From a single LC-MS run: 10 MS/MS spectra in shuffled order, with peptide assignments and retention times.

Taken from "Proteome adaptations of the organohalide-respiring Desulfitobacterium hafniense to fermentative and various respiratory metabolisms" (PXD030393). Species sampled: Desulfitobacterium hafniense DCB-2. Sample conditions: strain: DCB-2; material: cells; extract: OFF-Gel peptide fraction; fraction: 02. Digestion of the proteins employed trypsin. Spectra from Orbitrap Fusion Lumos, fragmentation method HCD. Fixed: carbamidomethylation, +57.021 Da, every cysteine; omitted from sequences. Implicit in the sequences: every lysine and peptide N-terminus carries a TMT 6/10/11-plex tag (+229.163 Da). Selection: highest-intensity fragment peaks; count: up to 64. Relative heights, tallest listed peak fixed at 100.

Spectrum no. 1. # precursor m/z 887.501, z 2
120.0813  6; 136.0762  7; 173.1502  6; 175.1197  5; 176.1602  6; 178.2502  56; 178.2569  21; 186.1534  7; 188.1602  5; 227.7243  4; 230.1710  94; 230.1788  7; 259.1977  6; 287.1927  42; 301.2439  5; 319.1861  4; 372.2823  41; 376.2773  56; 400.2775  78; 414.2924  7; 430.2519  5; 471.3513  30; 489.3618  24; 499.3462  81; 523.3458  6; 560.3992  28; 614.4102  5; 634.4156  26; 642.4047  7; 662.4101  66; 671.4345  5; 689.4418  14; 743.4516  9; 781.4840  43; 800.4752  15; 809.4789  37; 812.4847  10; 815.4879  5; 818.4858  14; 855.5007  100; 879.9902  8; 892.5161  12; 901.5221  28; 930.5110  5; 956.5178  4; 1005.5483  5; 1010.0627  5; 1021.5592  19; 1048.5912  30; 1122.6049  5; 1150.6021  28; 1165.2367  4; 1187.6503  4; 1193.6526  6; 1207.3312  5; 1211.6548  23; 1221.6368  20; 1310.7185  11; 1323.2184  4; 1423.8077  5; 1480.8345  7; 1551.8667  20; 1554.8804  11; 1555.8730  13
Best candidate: GLVYFM[Oxidation]EEALK, probability 0.99
Peak identities: imm. F at 120.0813, imm. Y at 136.0762, tag ion at 230.1710, a1 at 259.1977, b1 at 287.1927, a2 at 372.2823, y1 at 376.2773, b2 at 400.2775, a3 at 471.3513, y2 at 489.3618, b3 at 499.3462, y3 at 560.3992, a4 at 634.4156, b4 at 662.4101, y4-H2O at 671.4345, y4 at 689.4418, a5 at 781.4840, y5-H2O at 800.4752, b5 at 809.4789, y5 at 818.4858, precursor-CH4SO^2 at 855.5007, b6-CH4SO at 892.5161, y6-CH4SO at 901.5221, b6 at 956.5178, b7-CH4SO at 1021.5592, y7-CH4SO at 1048.5912, b8-CH4SO at 1150.6021, y8-CH4SO at 1211.6548, b9-CH4SO at 1221.6368, y9-CH4SO at 1310.7185, y10-CH4SO at 1423.8077
Recorded at 101.8 min

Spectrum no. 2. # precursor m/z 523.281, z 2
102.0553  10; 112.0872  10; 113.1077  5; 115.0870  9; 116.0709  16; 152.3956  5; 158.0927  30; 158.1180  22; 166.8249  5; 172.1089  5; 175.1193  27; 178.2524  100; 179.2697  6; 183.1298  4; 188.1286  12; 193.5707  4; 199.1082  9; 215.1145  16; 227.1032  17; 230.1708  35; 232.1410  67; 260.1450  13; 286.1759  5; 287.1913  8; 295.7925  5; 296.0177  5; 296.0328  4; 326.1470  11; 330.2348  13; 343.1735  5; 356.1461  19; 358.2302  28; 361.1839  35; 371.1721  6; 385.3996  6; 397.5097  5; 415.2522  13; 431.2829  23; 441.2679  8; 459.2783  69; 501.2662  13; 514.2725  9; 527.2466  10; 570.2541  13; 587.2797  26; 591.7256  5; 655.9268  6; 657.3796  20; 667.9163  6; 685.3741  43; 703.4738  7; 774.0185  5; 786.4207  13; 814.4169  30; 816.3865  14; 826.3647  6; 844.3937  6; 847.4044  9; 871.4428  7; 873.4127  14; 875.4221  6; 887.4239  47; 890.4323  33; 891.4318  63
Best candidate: GATPEEGR, probability 0.99
Peak identities: imm. E at 102.0553, imm. R-NH3 at 112.0872, y1-NH3 at 158.0927, y1 at 175.1193, int. TP at 199.1082, y2-NH3 at 215.1145, int. PE at 227.1032, tag ion at 230.1708, y2 at 232.1410, b1 at 287.1913, a2 at 330.2348, y3-H2O at 343.1735, int. PEE at 356.1461, b2 at 358.2302, y3 at 361.1839, a3 at 431.2829, b3-H2O at 441.2679, b3 at 459.2783, precursor-H2O^2 at 514.2725, y5-NH3 at 570.2541, y5 at 587.2797, a5 at 657.3796, b5 at 685.3741, a6 at 786.4207, b6 at 814.4169, b7 at 871.4428
Recorded at 39.0 min

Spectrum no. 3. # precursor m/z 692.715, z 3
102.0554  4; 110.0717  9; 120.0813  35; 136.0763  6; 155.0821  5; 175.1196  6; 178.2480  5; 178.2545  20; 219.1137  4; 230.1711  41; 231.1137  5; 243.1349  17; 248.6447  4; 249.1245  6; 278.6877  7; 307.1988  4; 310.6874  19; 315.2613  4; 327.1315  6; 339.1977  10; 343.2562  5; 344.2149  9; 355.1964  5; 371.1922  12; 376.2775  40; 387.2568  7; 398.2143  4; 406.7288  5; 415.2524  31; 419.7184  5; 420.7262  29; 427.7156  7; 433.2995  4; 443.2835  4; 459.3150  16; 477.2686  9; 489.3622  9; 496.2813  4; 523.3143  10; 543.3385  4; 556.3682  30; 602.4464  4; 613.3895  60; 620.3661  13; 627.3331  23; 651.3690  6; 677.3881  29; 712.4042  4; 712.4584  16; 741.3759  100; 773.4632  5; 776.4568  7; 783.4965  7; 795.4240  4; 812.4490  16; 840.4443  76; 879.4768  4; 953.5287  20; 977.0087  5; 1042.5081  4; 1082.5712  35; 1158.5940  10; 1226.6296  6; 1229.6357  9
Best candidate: NAPDNVLEFAVGPM[Oxidation]K, probability 0.98
Peak identities: imm. E at 102.0554, imm. F at 120.0813, int. GP at 155.0821, int. FA at 219.1137, tag ion at 230.1711, int. LE at 243.1349, y3-CH4SO^2 at 278.6877, y4-CH4SO^2 at 307.1988, y3^2 at 310.6874, int. PDN at 327.1315, y4^2 at 339.1977, b1 at 344.2149, y1 at 376.2775, a2 at 387.2568, b2 at 415.2524, y2-CH4SO at 459.3150, y2 at 523.3143, y3-CH4SO at 556.3682, y4-CH4SO at 613.3895, y3 at 620.3661, b4 at 627.3331, y4 at 677.3881, y5-CH4SO at 712.4584, b5 at 741.3759, y5 at 776.4568, y6-CH4SO at 783.4965, a6 at 812.4490, b6 at 840.4443, b7 at 953.5287, b8 at 1082.5712, b9 at 1229.6357
Recorded at 100.7 min

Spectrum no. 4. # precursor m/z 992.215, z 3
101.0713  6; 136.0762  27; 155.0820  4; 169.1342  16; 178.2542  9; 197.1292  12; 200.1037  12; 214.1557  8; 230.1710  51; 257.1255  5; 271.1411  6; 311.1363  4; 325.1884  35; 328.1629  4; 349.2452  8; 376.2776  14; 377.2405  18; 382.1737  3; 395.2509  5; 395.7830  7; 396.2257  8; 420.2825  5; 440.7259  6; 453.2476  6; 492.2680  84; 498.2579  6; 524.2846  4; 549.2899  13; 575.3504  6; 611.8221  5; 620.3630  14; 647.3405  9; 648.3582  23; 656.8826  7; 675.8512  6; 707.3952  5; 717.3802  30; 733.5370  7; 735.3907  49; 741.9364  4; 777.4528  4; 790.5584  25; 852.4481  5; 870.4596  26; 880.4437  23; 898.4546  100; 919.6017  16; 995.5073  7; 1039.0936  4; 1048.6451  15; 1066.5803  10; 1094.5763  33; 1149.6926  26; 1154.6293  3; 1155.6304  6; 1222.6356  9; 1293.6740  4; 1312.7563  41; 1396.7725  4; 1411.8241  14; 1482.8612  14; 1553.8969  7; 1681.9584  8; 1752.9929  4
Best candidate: FN[Deamidated]GVSYPVQAGAAAVYTEEGKK, probability 0.99
Peak identities: imm. Q at 101.0713, imm. Y at 136.0762, int. PV-CO at 169.1342, int. PV at 197.1292, int. QA at 200.1037, tag ion at 230.1710, int. QAG at 257.1255, int. AGAA at 271.1411, int. PVQ at 325.1884, int. QAGA at 328.1629, a1 at 349.2452, y1 at 376.2776, b1 at 377.2405, y3^2 at 395.7830, int. PVQA at 396.2257, int. PVQAG at 453.2476, b2 at 492.2680, int. PVQAGA at 524.2846, b3 at 549.2899, y6^2 at 575.3504, a4 at 620.3630, b4 at 648.3582, y7^2 at 656.8826, a5 at 707.3952, b5-H2O at 717.3802, y2 at 733.5370, b5 at 735.3907, y9^2 at 741.9364, y10^2 at 777.4528, y3 at 790.5584, a6 at 870.4596, b6-H2O at 880.4437, b6 at 898.4546, y4 at 919.6017, b7 at 995.5073, y16^2 at 1039.0936, y5 at 1048.6451, a8 at 1066.5803, b8 at 1094.5763, y6 at 1149.6926, y18-NH3^2 at 1155.6304, b9 at 1222.6356, b10 at 1293.6740, y7 at 1312.7563, y8 at 1411.8241, y9 at 1482.8612, y10 at 1553.8969, y12 at 1681.9584, y13 at 1752.9929
Recorded at 95.3 min

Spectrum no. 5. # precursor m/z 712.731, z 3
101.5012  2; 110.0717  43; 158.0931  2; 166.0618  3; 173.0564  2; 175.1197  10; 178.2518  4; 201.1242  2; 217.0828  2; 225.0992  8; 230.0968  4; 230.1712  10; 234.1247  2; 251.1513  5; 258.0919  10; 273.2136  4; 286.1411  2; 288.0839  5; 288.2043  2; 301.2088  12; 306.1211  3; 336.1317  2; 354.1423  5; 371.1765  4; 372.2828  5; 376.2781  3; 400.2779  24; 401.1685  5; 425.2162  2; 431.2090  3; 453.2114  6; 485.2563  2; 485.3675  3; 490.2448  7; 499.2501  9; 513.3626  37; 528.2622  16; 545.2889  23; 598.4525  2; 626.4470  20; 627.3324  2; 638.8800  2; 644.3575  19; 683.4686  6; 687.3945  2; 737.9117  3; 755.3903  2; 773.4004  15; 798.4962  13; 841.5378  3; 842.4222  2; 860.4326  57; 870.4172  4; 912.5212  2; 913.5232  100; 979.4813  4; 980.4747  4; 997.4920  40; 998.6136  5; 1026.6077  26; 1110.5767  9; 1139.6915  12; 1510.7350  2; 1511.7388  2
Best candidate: AVLLGDDIIHSEVPCLR, probability 0.99
Peak identities: imm. H at 110.0717, y1-NH3 at 158.0931, int. GD at 173.0564, y1 at 175.1197, int. SE at 217.0828, int. HS at 225.0992, int. PC-CO at 230.0968, tag ion at 230.1712, int. IH at 251.1513, int. PC at 258.0919, a1 at 273.2136, int. LGD at 286.1411, int. GDD at 288.0839, y2 at 288.2043, b1 at 301.2088, int. HSE-H2O at 336.1317, int. HSE at 354.1423, int. PCL at 371.1765, a2 at 372.2828, b2 at 400.2779, int. LGDD at 401.1685, y3-NH3 at 431.2090, int. HSEV at 453.2114, a3 at 485.3675, y8-H2O^2 at 490.2448, y8^2 at 499.2501, b3 at 513.3626, y4-NH3 at 528.2622, y4 at 545.2889, a4 at 598.4525, b4 at 626.4470, y5-NH3 at 627.3324, b10^2 at 638.8800, y5 at 644.3575, b5 at 683.4686, b12-H2O^2 at 737.9117, y6-H2O at 755.3903, y6 at 773.4004, b6 at 798.4962, y7-H2O at 842.4222, y7 at 860.4326, b7 at 913.5232, y8-H2O at 979.4813, y8-NH3 at 980.4747, y8 at 997.4920, a8 at 998.6136, b8 at 1026.6077, y9 at 1110.5767, b9 at 1139.6915, y13 at 1510.7350, y13 isotope at 1511.7388
Recorded at 103.5 min

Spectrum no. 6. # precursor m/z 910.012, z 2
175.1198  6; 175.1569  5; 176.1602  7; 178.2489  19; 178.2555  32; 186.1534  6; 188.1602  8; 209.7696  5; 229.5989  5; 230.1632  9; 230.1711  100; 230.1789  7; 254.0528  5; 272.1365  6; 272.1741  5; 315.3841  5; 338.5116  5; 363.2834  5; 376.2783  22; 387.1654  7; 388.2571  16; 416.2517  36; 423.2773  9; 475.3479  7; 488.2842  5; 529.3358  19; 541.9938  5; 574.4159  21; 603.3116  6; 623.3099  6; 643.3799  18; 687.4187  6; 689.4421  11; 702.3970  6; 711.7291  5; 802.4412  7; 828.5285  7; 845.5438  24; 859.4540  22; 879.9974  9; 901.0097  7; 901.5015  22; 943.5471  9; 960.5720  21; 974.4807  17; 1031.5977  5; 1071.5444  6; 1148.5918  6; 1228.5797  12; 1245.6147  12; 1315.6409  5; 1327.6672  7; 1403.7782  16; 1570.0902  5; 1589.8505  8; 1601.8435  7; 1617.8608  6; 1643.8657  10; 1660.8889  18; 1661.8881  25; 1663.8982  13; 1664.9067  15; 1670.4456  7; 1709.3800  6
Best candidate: WINTDDRDVVK, probability 0.99
Peak identities: tag ion at 230.1711, int. DR at 272.1365, y1 at 376.2783, int. DDR at 387.1654, a1 at 388.2571, b1 at 416.2517, y5^2 at 423.2773, y2 at 475.3479, b2 at 529.3358, y3 at 574.4159, b8^2 at 623.3099, b3 at 643.3799, y4 at 689.4421, y10^2 at 702.3970, y5 at 845.5438, b5 at 859.4540, precursor-H2O^2 at 901.0097, precursor-NH3^2 at 901.5015, y6-NH3 at 943.5471, y6 at 960.5720, b6 at 974.4807, b8-NH3 at 1228.5797, b8 at 1245.6147, b9-NH3 at 1327.6672, y10 at 1403.7782
Recorded at 78.8 min

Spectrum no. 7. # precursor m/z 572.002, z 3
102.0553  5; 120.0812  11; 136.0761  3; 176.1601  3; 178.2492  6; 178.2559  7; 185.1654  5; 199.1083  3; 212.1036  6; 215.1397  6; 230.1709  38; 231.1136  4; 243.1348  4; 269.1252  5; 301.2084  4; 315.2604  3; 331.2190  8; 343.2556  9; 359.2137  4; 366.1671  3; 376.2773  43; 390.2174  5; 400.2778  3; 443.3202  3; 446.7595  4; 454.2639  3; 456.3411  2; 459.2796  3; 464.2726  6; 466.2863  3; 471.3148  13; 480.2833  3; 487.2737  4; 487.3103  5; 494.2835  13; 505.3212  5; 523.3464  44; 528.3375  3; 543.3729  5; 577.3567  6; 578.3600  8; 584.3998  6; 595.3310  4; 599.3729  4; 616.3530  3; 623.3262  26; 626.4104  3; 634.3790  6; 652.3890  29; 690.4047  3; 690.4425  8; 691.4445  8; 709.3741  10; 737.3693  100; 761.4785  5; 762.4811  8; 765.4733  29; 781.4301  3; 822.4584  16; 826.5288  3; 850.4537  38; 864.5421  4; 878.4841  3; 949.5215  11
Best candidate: TYENIVLEFK, probability 0.99
Peak identities: imm. E at 102.0553, imm. F at 120.0812, imm. Y at 136.0761, int. LE-CO at 215.1397, tag ion at 230.1709, int. LE at 243.1348, b1 at 331.2190, y1 at 376.2773, a2 at 466.2863, b2 at 494.2835, y2 at 523.3464, a3 at 595.3310, b3 at 623.3262, y3-H2O at 634.3790, y3 at 652.3890, a4 at 709.3741, b4 at 737.3693, y4 at 765.4733, a5 at 822.4584, b5 at 850.4537, y5 at 864.5421, b6 at 949.5215
Recorded at 107.1 min

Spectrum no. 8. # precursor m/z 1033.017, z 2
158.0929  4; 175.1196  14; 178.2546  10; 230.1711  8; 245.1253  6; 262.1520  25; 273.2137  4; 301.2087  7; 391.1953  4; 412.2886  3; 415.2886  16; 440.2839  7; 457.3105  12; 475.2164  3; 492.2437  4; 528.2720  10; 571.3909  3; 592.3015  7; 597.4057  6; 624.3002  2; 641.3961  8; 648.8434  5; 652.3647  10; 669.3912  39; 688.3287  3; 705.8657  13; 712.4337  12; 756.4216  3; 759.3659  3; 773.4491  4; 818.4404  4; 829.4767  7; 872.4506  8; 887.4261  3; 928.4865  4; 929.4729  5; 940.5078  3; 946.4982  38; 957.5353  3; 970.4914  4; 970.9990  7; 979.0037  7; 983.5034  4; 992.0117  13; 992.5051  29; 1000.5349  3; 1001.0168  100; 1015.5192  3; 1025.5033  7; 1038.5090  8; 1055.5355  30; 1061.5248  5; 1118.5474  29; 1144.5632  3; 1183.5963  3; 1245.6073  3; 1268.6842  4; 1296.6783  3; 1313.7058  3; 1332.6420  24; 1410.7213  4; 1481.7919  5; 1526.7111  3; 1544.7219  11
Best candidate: ARPDSTM[Oxidation]DQLNVTESR, probability 0.99
Peak identities: y1-NH3 at 158.0929, y1 at 175.1196, tag ion at 230.1711, y2-NH3 at 245.1253, y2 at 262.1520, a1 at 273.2137, b1 at 301.2087, y3 at 391.1953, b2-NH3 at 440.2839, b2 at 457.3105, y4-NH3 at 475.2164, y4 at 492.2437, b9^2 at 624.3002, a4 at 641.3961, b4-NH3 at 652.3647, b4 at 669.3912, y6-NH3 at 688.3287, b5 at 756.4216, y7 at 818.4404, y8-H2O at 928.4865, y8-NH3 at 929.4729, b7-CH4SO at 940.5078, y8 at 946.4982, precursor-CH4SO^2 at 1001.0168, b8-CH4SO at 1055.5355, y9 at 1061.5248, y10-CH4SO at 1144.5632, b9-CH4SO at 1183.5963, y11-CH4SO at 1245.6073, b10-CH4SO at 1296.6783, y12-CH4SO at 1332.6420, b11-CH4SO at 1410.7213, y14-CH4SO at 1544.7219
Recorded at 56.7 min

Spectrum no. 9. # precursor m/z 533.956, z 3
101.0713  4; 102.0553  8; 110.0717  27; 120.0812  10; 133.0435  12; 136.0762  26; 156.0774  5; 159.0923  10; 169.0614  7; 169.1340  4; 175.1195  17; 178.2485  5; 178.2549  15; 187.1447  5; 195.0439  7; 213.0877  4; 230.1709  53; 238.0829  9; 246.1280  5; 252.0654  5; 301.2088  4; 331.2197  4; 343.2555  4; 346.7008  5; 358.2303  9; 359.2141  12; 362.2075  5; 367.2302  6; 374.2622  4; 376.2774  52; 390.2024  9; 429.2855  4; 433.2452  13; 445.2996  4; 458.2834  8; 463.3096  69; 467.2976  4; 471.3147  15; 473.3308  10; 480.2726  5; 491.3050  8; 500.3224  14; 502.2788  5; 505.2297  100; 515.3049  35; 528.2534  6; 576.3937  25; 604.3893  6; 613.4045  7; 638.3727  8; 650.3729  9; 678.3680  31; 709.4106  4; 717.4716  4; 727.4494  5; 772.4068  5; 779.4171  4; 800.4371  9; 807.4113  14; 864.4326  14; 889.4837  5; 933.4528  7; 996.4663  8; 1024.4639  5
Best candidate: EVGYEGCLSK, probability 0.99
Peak identities: imm. E at 102.0553, imm. C(cam) at 133.0435, imm. Y at 136.0762, tag ion at 230.1709, a1 at 331.2197, b1 at 359.2141, y1 at 376.2774, y2-H2O at 445.2996, b2 at 458.2834, y2 at 463.3096, b3 at 515.3049, y3 at 576.3937, a4 at 650.3729, b4 at 678.3680, a5 at 779.4171, b5 at 807.4113, b6 at 864.4326, a7 at 996.4663, b7 at 1024.4639
Recorded at 73.6 min

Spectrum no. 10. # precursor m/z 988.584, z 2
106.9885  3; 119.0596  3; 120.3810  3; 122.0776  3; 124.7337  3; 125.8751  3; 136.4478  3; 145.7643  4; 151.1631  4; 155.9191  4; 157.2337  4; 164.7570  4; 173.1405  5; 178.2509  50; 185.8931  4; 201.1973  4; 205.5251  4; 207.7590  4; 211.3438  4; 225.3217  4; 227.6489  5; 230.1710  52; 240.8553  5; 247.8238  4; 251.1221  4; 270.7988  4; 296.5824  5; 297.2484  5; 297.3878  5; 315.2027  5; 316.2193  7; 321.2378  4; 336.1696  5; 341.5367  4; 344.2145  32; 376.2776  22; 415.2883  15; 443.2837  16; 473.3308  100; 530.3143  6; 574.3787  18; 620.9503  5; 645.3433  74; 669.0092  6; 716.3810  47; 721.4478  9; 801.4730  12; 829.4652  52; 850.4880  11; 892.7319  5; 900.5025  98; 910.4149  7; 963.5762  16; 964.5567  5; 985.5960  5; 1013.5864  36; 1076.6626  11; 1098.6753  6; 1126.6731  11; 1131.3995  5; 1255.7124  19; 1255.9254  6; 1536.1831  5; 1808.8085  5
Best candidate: NVSDALAILQ[Deamidated]FTPK, probability 0.99
Peak identities: tag ion at 230.1710, a1 at 316.2193, b1 at 344.2145, y1 at 376.2776, a2 at 415.2883, b2 at 443.2837, y2 at 473.3308, b3 at 530.3143, y3 at 574.3787, b4 at 645.3433, b5 at 716.3810, y4 at 721.4478, a6 at 801.4730, b6 at 829.4652, y5 at 850.4880, b7 at 900.5025, y6 at 963.5762, a8 at 985.5960, b8 at 1013.5864, y7 at 1076.6626, a9 at 1098.6753, b9 at 1126.6731, b10 at 1255.7124
Recorded at 120.9 min